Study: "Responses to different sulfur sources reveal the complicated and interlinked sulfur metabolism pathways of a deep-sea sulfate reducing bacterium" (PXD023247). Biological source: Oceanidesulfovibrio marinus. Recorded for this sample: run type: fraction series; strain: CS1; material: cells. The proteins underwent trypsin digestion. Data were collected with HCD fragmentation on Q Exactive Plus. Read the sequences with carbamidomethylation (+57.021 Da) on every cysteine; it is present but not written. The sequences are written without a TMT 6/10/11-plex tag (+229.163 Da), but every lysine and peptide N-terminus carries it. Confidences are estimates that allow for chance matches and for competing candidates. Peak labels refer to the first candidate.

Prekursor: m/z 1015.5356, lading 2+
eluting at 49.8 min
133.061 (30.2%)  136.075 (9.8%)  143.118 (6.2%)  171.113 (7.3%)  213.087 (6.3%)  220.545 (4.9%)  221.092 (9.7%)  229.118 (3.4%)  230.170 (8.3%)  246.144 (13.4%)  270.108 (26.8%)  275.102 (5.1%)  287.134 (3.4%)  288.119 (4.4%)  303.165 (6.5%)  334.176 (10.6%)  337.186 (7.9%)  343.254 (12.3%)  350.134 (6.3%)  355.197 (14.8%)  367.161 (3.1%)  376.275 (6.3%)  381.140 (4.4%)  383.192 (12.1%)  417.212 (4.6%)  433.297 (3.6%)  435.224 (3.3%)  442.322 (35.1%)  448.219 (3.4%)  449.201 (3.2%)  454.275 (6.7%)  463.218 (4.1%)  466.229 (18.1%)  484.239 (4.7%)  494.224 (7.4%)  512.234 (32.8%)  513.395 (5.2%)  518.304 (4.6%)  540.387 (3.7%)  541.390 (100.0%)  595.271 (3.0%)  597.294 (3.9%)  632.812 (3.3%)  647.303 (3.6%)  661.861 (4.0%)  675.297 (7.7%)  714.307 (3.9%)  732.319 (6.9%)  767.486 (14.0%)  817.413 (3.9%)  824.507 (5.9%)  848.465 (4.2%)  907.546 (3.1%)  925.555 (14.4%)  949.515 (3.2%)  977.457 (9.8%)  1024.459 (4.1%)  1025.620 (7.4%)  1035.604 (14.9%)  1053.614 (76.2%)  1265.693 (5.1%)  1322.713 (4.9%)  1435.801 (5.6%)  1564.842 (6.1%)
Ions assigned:
| m/z | ion |
|---|---|
| 541.390 | b3 |
| 1053.614 | b8 |
| 442.322 | b2 |
| 512.234 | internal PDGLE |
| 133.061 | y1 |
| 270.108 | internal PDG |
| 466.229 | y4 |
| 1035.604 | b8-H2O |
| 925.555 | b7 |
| 767.486 | b5 |
| 246.144 | y2 |
| 343.254 | b1 |
| 383.192 | internal VPEG |
| 334.176 | internal YGL |
| 136.075 | imm Y |
| 977.457 | y9 |
| 221.092 | internal YG |
| 230.170 | whole tag |
| 675.297 | internal PDGLEY |
| 1025.620 | a8 |
| 171.113 | internal GL |
| 303.165 | y3 |
| 350.134 | internal EYG |
| 213.087 | internal PD |
| 143.118 | internal GL-CO |
| 1564.842 | b13 |
| 824.507 | b6 |
| 1435.801 | b12 |
| 513.395 | a3 |
| 1265.693 | b10 |
| 1322.713 | b11 |
| 288.119 | internal EGT |
| 463.218 | internal GLEY |
| 287.134 | internal GTQ |
| 229.118 | y2-NH3 |
| 448.219 | y4-H2O |
| 449.201 | y4-NH3 |
| 907.546 | b7-H2O |
| 595.271 | y5 |
Proposed peptide: LVVPEGTQPDGLEYGLN
Assignment confidence: near certain, 99%
Other contenders: none
Calculated mass: 2029.0571 Da; Cleavages seen: 14 of 16; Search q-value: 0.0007; Protein match: Bacteriocin (DQK91_03030, A0A6P1ZMJ8); Order not shown by the fragments: P4-E5, P9-D10